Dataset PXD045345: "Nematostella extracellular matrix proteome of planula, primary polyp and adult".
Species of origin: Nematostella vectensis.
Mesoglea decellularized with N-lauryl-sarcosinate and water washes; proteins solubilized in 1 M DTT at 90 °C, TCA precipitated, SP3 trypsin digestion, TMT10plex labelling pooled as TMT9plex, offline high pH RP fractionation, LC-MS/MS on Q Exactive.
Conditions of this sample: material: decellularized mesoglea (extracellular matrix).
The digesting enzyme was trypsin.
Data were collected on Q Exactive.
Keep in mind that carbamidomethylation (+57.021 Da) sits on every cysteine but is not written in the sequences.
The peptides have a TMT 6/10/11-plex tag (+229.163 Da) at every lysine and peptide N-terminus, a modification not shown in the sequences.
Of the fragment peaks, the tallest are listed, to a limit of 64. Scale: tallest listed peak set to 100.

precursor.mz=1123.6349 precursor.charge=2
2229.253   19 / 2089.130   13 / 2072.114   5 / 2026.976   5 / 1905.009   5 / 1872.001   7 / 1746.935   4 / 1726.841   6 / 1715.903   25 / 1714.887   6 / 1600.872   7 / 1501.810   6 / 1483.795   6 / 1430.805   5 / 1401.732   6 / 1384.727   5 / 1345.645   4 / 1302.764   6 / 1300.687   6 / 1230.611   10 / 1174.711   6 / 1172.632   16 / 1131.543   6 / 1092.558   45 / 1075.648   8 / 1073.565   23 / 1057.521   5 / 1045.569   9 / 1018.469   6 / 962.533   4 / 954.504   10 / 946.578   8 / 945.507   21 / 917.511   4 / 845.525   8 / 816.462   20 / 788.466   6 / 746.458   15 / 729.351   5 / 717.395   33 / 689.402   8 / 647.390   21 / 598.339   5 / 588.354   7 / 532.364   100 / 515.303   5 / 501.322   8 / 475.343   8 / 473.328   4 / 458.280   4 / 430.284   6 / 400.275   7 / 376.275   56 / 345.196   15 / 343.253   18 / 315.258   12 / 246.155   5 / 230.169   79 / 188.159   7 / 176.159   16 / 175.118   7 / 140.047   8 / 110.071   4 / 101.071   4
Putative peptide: LGTSEVEQVQTVVDGVK, probability 0.99
Molecular formula: C92[13C]8H170N22[15N]2O33
Monoisotopic mass: 2245.2571 Da
Matched intensity: 63%
Observed mass: 2245.255 Da
Order not fixed by the main ion series: none
Fragment ions:
* 101.071 = imm Q
* 230.169 = whole tag
* 315.258 = a1
* 343.253 = b1
* 376.275 = y1
* 400.275 = b2
* 473.328 = a3
* 475.343 = y2
* 501.322 = b3
* 532.364 = y3
* 588.354 = b4
* 647.390 = y4
* 689.402 = a5
* 717.395 = b5
* 746.458 = y5
* 788.466 = a6
* 816.462 = b6
* 845.525 = y6
* 917.511 = a7
* 945.507 = b7
* 946.578 = y7
* 1045.569 = a8
* 1073.565 = b8
* 1172.632 = b9
* 1300.687 = b10
* 1401.732 = b11
* 1430.805 = y11
* 1714.887 = b14